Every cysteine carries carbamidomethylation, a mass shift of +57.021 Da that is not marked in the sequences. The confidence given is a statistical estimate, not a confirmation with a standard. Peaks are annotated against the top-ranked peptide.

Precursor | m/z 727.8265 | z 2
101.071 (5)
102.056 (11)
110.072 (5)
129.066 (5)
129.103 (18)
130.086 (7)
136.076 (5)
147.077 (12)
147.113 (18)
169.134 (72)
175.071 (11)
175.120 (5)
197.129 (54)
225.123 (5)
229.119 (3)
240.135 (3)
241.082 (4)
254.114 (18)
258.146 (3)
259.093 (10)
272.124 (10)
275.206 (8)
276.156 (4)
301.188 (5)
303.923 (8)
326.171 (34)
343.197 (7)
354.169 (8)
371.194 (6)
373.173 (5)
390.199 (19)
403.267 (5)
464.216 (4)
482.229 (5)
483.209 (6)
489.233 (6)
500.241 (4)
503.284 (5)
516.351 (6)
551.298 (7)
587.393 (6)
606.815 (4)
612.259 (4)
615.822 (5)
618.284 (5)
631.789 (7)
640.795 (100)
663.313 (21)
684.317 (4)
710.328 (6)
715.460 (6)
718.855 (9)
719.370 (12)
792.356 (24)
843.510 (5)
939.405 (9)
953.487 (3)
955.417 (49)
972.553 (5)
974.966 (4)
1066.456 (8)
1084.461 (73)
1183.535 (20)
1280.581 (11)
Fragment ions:
Imm-E	102.056
y1-H2O	129.103
y1-NH3	130.086
Imm-Y	136.076
a2	147.077
y1	147.113
internal-PV-CO	169.134
b2	175.071
internal-PV	197.129
internal-VE	229.119
b3-H2O	254.114
y2-H2O	258.146
b3	272.124
y2	276.156
internal-PVE	326.171
a4	343.197
b4	371.194
y3-NH3	373.173
y3	390.199
b5-H2O	482.229
internal-PVEY	489.233
b5	500.241
y4	503.284
y10-H2O++	631.789
y10++	640.795
y5	663.313
y11++	684.317
y7	955.417
y8-H2O	1066.456
y8	1084.461
y9	1183.535
y10	1280.581
Potential peptides: {"SSPVEYECINEK": 0.99}
Precursor error: -0.7 ppm; Share of listed intensity explained: 75%; From protein: Copine-3 (Cpne3, Q8BT60); Location: 242-253; Organism: Mus musculus; Measured neutral mass: 1453.638 Da; Residues the ladder does not order: Y6-E7

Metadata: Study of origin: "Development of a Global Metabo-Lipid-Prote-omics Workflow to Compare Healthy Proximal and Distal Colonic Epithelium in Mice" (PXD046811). The sample material stems from Mus musculus. Conditions of this sample: genotype: wild type; health: healthy. Protease used: trypsin. These are HCD spectra acquired on Q Exactive HF-X.